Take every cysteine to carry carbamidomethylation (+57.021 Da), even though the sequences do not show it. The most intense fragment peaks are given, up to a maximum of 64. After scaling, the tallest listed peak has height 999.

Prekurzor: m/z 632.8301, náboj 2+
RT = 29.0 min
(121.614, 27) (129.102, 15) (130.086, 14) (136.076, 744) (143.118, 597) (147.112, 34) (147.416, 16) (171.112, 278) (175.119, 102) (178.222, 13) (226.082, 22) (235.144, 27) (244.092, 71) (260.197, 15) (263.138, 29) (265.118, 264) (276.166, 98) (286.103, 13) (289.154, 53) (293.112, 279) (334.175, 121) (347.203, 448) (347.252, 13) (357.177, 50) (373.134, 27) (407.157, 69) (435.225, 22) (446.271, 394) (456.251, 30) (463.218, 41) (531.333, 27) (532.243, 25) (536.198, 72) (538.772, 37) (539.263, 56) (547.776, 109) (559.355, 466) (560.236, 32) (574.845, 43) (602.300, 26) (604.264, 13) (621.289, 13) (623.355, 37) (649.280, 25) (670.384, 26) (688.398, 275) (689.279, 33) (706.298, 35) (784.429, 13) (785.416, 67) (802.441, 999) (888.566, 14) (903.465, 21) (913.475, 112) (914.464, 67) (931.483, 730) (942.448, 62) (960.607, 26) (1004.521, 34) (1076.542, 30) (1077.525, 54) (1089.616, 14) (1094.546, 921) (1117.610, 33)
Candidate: AVYENELVATR
Chance of being right: 99%
PTMs: none | Chemical formula: C55H89N15O19 | Calculated mass: 1263.6459 Da | Error: -0.2 ppm | Bonds covered: 9 of 10 | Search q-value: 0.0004
Interpreted peaks: 175.119 y1, 276.166 y2, 347.203 y3, 446.271 y4, 559.355 y5, 688.398 y6, 802.441 y7, 931.483 y8, 1094.546 y9, 547.776 y9++, 171.112 b2, 334.175 b3, 463.218 b4, 706.298 b6, 670.384 y6-H2O, 784.429 y7-H2O, 785.416 y7-NH3, 913.475 y8-H2O, 914.464 y8-NH3, 1076.542 y9-H2O, 1077.525 y9-NH3, 538.772 y9-H2O++, 539.263 y9-NH3++, 560.236 b5-NH3, 689.279 b6-NH3, 143.118 a2, 435.225 a4, 226.082 internal-EN-H2O, 235.144 internal-VY-CO, 244.092 internal-EN, 263.138 internal-VY, 265.118 internal-YE-CO, 293.112 internal-YE, 357.177 internal-NEL, 373.134 internal-ENE, 407.157 internal-YEN, 456.251 internal-NELV, 536.198 internal-YENE, 136.076 Y immonium

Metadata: The sample: run type: standard; material: synthetic tryptic peptide pool. For these measurements the instrument was Orbitrap Fusion ETD and fragmentation was done by HCD. These are synthetic peptides, not a digest.